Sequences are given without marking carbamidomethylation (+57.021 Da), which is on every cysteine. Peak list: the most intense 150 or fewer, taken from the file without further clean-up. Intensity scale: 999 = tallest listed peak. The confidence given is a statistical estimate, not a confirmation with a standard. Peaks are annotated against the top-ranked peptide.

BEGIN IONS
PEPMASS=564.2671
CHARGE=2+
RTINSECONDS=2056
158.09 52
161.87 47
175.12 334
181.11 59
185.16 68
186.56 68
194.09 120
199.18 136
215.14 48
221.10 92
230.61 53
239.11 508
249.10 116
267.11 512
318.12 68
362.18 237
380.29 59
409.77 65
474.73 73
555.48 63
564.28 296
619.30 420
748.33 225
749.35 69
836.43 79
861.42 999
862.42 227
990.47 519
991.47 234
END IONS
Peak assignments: 175.12 y1, 619.30 y5, 748.33 y6, 861.42 y7, 990.47 y8, 267.11 b2, 158.09 y1-NH3, 318.12 y2-NH3, 249.10 b2-H2O, 362.18 b3-H2O, 239.11 a2, 862.42 y7+i, 991.47 y8+i
Best hit: HELEGNICR, probability 99%
Elemental formula: C45H74N16O16S
Mass error: +0.6 ppm
Explained intensity: 76%
Cleavages seen: 5 of 8
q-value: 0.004
Neutral mass: 1126.520 Da

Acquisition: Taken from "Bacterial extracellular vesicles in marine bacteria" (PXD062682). Recorded for this sample: organism: marine metagenome; setting: surface seawater, about 6 m depth, South Pacific Ocean. The proteins had been digested by trypsin. For these measurements the instrument was Q Exactive HF and fragmentation was done by HCD.